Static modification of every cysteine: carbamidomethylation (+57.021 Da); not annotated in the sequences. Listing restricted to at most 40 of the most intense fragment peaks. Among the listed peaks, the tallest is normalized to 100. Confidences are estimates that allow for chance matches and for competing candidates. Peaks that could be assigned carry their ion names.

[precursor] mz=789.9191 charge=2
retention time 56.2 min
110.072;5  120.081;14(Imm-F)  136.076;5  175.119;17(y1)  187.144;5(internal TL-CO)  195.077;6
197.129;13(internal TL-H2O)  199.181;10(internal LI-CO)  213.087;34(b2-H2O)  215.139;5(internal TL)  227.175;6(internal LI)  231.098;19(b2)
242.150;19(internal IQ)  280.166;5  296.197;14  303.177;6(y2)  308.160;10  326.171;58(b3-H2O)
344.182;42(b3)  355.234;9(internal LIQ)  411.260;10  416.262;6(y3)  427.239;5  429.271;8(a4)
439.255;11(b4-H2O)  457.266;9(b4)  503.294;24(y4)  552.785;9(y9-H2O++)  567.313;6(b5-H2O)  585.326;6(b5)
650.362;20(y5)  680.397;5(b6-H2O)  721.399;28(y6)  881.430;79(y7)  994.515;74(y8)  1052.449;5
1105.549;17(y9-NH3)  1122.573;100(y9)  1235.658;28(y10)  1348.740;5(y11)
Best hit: ETLIQLCAFSLQR (high)
Molecular formula: C69H115N19O21S
Calculated monoisotopic mass: 1577.8236 Da
Share of listed intensity explained: 91%
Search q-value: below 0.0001

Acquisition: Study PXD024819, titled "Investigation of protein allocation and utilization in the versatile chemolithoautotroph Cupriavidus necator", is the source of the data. Organism(s): Cupriavidus necator H16. Conditions of this sample: strain: H16 (DSM 428); genome: GCA_000009285.2; material: whole cells; setting: chemostat steady state; medium: minimal medium, ammonium limitation (fructose carbon source); dilution rate: 0.20 per hour. Protein cleavage by trypsin. Mass spectrometer: Q Exactive HF. Fragmentation method: HCD.